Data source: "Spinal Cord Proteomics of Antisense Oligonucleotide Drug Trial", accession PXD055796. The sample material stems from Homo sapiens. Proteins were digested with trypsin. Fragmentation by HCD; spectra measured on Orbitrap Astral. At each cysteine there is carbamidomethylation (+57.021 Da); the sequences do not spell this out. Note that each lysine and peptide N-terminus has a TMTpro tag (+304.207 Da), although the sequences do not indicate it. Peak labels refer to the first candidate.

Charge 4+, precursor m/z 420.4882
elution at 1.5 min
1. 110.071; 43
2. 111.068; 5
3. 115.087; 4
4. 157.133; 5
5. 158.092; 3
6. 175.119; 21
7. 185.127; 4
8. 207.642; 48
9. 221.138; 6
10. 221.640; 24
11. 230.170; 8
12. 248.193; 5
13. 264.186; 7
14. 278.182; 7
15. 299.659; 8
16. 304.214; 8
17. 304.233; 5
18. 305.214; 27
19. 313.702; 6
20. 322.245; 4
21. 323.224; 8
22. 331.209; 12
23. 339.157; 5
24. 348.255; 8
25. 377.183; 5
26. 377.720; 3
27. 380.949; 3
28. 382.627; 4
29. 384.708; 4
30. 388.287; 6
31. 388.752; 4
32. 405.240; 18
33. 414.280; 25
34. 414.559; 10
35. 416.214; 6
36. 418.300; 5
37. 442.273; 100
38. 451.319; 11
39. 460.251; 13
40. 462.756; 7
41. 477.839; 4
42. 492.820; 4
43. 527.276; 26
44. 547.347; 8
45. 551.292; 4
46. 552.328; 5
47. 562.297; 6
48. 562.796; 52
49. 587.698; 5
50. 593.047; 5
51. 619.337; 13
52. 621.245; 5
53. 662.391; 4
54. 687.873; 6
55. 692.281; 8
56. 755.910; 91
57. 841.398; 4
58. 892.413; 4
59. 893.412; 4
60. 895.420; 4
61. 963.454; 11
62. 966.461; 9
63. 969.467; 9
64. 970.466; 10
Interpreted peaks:
451.319	y1
304.214	y2^2+
405.240	y4^2+
462.756	y5^2+
527.276	y6^2+
562.796	y7^2+
619.337	y8^2+
442.273	b1
221.640	b1^2+
278.182	b2^2+
313.702	b3^2+
414.280	a1
157.133	int IA-28
185.127	int IA
110.071	Imm-H
305.214	intact tag
First choice: HIAEDSDRK
Match confidence: 99%
Share of listed intensity explained: 47%; Backbone bonds with an ion: 7 of 8; Taxon: Homo sapiens; Neutral mass: 1677.924 Da